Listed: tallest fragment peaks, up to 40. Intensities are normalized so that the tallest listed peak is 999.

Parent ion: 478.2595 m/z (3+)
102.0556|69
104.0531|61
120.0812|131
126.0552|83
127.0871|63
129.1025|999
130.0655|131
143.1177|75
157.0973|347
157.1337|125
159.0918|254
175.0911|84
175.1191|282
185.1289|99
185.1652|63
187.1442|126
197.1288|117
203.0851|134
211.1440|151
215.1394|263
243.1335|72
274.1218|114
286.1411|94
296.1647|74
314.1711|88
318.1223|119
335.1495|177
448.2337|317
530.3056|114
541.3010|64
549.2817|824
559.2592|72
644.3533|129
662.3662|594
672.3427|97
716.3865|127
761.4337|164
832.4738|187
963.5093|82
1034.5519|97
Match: GVEIAMAVLTLC[Carbamidomethyl]R, probability 99%
Elemental formula: C61H109N17O18S2; Calculated mass: 1431.7578 Da; Share of listed intensity explained: 81%; Bonds covered: 11 of 12; Organism: Frankia alni; Precursor neutral mass: 1431.757 Da
Ions assigned:
  175.12 y1
  335.15 y2
  448.23 y3
  549.28 y4
  662.37 y5
  761.43 y6
  832.47 y7
  963.51 y8
  1034.55 y9
  157.10 b2
  286.14 b3
  672.34 b7
  318.12 y2-NH3
  644.35 y5-H2O
  129.10 a2
  157.13 internal IA-CO
  175.09 internal AM-CO
  185.13 internal IA
  187.14 internal LT-CO
  197.13 internal LT-H2O
  203.09 internal AM
  215.14 internal LT
  243.13 internal EI
  274.12 internal LC[Carbamidomethyl]
  314.17 internal EIA
  102.06 imm(E)
  104.05 imm(M)

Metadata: This one is from Frankia alni ACN14a. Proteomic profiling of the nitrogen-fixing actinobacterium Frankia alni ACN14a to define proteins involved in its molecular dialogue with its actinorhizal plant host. Sample conditions: strain: ACN14a. The proteins had been digested by trypsin. Analysis was carried out on Q Exactive.